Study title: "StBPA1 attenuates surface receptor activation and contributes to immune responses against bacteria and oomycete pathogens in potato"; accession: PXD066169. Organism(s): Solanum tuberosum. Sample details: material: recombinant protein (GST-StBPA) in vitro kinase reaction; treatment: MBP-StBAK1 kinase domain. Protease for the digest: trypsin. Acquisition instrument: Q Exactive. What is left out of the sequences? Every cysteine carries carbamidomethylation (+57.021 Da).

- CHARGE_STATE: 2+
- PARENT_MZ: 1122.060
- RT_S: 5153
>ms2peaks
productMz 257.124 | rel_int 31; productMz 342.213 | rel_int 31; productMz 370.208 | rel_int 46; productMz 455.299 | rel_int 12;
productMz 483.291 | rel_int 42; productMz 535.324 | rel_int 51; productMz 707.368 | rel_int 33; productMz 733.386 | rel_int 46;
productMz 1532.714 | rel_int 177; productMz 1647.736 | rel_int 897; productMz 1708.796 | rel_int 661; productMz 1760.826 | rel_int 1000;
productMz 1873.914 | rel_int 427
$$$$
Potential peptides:
  AANILLDEEFEAVVGDFGLAK and a sodium ion in place of a proton (+21.982 Da), position not fixed by the fragments	40%
Neutral mass: 2242.105 Da
Matched peaks: b3+ (257.124), a4+ (342.213), b4+ (370.208), a5+ (455.299), b5+ (483.291), y5+ (535.324), y7+ (707.368), y14+ (1532.714), y15+ (1647.736), b16+ (1708.796), y16+ (1760.826), y17+ (1873.914)